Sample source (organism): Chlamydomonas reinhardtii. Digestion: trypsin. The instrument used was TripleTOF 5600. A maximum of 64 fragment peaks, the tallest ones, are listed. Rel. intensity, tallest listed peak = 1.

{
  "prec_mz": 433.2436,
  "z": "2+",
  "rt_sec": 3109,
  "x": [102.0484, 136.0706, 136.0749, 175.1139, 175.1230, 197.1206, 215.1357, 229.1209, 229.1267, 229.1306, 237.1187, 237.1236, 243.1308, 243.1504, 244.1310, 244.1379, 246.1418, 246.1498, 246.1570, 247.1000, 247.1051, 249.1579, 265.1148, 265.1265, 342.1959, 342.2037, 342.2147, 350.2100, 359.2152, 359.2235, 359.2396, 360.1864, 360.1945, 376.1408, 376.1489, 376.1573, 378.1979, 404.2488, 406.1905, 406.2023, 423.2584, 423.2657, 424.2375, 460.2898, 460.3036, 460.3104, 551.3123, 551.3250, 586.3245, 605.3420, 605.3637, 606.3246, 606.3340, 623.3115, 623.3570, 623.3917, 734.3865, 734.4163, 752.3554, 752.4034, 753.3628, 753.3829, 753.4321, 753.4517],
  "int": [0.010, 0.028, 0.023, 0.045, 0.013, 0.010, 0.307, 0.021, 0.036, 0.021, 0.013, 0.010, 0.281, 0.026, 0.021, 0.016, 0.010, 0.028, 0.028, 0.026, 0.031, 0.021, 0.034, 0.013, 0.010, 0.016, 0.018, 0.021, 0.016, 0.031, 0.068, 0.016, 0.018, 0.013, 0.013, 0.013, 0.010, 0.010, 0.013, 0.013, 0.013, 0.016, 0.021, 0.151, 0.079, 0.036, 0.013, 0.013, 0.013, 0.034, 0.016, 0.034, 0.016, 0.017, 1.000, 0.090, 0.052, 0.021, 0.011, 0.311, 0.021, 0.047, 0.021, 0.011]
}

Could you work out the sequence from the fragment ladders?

Precursor m/z = 433.2436, charge = 2+, neutral mass = 864.473 Da.

y series, reading in from the C-terminus, initial value water plus a proton (19.018):
y2 246.1570: +227.1392 = possibly A + R, or L/I + N, or Q + V
y3 359.2396: +113.0826 = L/I
y4 460.2898: +101.0502 = T
y5 623.3570: +163.0672 = Y
y6 752.4034: +129.0464 = E
Whole peptide (MH+) minus the last y ion: 113.08 = L/I

The b-ion series, read from the N-terminus, with a start of 1.007 (one proton):
b2 243.1308: +242.1235 = possibly E + L/I, or K + N
b3 406.2023: +163.0715 = Y

The steps fix LEYTL<227.1392>, where a mass stands for residues that they leave open. Each L may be isoleucine.

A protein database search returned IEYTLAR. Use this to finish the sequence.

AR weighs 227.138, for the gap of 227.1392.
The peptide's calculated mass is 864.471 Da.

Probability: 99%
What each peak is: {"136.0749": "Imm-Y", "215.1357": "a2", "229.1306": "y2-NH3", "243.1308": "b2", "246.1570": "y2", "342.2147": "y3-NH3", "359.2396": "y3", "378.1979": "a3", "406.2023": "b3", "424.2375": "precursor-H2O²⁺", "460.2898": "y4", "605.3420": "y5-H2O", "606.3246": "y5-NH3", "623.3570": "y5", "734.3865": "y6-H2O", "752.4034": "y6"}